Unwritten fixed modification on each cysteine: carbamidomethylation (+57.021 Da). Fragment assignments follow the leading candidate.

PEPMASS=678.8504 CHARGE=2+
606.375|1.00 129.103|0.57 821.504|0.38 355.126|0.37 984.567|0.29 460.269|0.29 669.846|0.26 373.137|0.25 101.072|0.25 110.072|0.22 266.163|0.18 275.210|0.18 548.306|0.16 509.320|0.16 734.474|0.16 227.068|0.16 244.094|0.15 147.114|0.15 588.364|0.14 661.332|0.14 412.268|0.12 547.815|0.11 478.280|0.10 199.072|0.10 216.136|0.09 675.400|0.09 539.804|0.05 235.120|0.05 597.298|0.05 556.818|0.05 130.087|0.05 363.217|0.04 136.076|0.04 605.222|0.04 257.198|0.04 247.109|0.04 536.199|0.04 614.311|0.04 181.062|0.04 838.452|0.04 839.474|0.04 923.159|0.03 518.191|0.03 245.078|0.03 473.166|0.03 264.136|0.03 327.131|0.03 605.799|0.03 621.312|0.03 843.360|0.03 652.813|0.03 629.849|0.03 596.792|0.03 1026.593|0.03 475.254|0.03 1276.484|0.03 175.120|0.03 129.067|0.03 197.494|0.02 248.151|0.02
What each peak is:
147.114  y1
275.210  y2
412.268  y3
509.320  y4
606.375  y5
734.474  y6
821.504  y7
984.567  y8
556.818  y9(2+)
245.078  b2
373.137  b3
536.199  b4
605.799  b10(2+)
129.103  y1-H2O
130.087  y1-NH3
257.198  y2-H2O
547.815  y9-H2O(2+)
548.306  y9-NH3(2+)
227.068  b2-H2O
355.126  b3-H2O
518.191  b4-H2O
605.222  b5-H2O
596.792  b10-H2O(2+)
669.846  parent-H2O(2+)
216.136  internal SK
235.120  internal PH
244.094  internal DQ
266.163  internal HK
363.217  internal PHK
460.269  internal KPPH
101.072  imm(Q)
110.072  imm(H)
136.076  imm(Y)
Match: EDQYSKPPHKK [99%]
Calculated monoisotopic mass: 1355.6834 Da; Mass error: +2.1 ppm; Share of listed intensity explained: 82%; Organism: Homo sapiens; Measured neutral mass: 1355.686 Da; Order taken from the database: E1-D2

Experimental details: Species sampled: Homo sapiens. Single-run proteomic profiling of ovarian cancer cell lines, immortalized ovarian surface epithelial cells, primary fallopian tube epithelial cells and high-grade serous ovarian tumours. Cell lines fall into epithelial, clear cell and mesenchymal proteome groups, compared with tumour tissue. Conditions of this sample: material: cell line; strain: IOSE397. Enzyme: trypsin. Fragmentation was done with HCD.